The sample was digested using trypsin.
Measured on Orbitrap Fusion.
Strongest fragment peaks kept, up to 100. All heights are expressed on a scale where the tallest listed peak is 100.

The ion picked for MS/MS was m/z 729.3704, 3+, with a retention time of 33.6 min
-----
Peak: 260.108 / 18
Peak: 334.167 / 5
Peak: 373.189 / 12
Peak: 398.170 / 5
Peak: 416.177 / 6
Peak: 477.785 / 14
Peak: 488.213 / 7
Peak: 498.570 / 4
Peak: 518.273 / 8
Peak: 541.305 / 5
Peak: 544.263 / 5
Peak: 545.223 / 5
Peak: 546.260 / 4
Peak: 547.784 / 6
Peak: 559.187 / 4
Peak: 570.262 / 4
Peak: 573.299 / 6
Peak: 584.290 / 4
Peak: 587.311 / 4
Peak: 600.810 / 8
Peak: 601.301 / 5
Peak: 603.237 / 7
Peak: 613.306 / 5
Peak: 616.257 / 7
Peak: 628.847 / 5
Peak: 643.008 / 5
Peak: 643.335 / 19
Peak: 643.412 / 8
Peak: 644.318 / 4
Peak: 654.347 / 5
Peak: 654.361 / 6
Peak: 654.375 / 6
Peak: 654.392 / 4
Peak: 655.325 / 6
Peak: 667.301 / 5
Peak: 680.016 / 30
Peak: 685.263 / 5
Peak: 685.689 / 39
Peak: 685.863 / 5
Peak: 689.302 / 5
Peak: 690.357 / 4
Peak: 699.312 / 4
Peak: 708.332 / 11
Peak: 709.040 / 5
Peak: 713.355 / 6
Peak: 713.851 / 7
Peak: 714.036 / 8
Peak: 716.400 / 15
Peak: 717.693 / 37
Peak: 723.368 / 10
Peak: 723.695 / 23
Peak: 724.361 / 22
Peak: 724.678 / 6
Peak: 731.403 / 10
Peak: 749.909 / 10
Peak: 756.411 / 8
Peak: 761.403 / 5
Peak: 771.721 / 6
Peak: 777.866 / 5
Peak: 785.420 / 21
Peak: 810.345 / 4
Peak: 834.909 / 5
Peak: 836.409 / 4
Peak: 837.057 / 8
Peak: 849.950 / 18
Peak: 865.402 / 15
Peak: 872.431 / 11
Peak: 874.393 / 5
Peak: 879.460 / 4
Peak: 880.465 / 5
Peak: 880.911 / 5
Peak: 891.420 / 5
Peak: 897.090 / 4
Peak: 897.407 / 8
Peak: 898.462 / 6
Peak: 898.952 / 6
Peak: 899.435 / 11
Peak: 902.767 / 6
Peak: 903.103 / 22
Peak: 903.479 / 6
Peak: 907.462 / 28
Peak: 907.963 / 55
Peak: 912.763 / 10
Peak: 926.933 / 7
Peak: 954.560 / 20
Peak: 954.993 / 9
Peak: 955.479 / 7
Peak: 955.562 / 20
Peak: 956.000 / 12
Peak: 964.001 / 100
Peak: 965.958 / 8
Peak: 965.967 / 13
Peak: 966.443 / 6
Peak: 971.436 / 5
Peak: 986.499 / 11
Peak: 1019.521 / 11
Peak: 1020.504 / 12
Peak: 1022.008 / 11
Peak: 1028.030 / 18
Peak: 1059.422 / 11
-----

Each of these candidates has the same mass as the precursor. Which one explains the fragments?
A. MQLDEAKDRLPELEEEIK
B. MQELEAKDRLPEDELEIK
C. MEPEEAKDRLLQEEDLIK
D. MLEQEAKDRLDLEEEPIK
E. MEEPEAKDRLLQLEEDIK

A = MQLDEAKDRLPELEEEIK. The b and y ion matches total 18 for A, 5 for B, 2 for C, 2 for D and 2 for E.

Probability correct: 99%
Fragment matches:
mz,ion
964.00,y16++
907.96,y15++ M+1
685.69,y17+++
907.46,y15++
723.70,precursor-NH3+++
785.42,y13++
849.95,y14++
1028.03,y17++
260.11,b2
1020.50,b17++
373.19,b3
986.50,y8
899.44,b15++
1019.52,y17-NH3++
872.43,y7-NH3
749.91,y12++
723.37,precursor-H2O+++
954.99,y16-H2O++
518.27,y4
600.81,b10++
713.85,b12++
488.21,b4
955.48,y16-NH3++
898.46,y15-H2O++
898.95,y15-NH3++
834.91,b14++
761.40,b13-H2O++
544.26,b9++
685.86,y11++